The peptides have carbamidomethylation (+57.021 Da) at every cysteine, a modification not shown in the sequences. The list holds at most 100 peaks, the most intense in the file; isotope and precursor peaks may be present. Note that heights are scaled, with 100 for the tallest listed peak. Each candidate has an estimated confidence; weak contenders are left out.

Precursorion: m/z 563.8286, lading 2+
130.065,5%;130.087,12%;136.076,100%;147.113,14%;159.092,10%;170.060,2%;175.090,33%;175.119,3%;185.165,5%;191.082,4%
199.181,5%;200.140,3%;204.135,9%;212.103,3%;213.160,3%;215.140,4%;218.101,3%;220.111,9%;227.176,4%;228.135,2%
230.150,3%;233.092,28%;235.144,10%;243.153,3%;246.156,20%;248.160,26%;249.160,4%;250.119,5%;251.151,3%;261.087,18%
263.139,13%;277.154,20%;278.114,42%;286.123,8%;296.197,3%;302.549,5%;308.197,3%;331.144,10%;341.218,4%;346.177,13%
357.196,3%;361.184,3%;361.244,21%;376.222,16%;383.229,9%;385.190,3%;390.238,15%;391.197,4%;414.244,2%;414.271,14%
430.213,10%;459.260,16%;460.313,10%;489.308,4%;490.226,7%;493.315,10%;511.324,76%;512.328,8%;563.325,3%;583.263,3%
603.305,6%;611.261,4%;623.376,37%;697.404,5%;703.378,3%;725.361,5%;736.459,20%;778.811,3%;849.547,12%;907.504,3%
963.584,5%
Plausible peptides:
1. YNLIYVITK: 99%
Mods: none
Calculated mass: 1125.6434 Da
Error: -0.7 ppm
Intensity explained: 54%
Bond coverage: 8 of 8
Observed mass: 1125.643 Da
Annotation:
130.087 y1-NH3
136.076 Imm-Y
147.113 y1
185.165 VI-CO internal
199.181 LI-CO internal
200.140 NL-CO internal
213.160 VI internal
215.140 IT internal
227.176 LI internal
228.135 NL internal
230.150 y2-H2O
235.144 YV-CO internal
248.160 y2
249.160 IY-CO internal
250.119 a2
261.087 b2-NH3
263.139 YV internal
277.154 IY internal
278.114 b2
341.218 NLI internal
361.244 y3
376.222 IYV internal
390.238 LIY internal
391.197 b3
460.313 y4
489.308 LIYV internal
623.376 y5
736.459 y6
849.547 y7
963.584 y8

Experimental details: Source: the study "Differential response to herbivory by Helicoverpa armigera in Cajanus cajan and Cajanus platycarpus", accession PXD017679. The sample derives from Cajanus cajan. Leaf protein extraction, FASP digestion with trypsin, C18 stage-tip cleanup, LC-MS/MS on Q Exactive HF. Conditions of this sample: material: leaf. The proteins had been digested by trypsin. Instrument for these spectra: Q Exactive HF.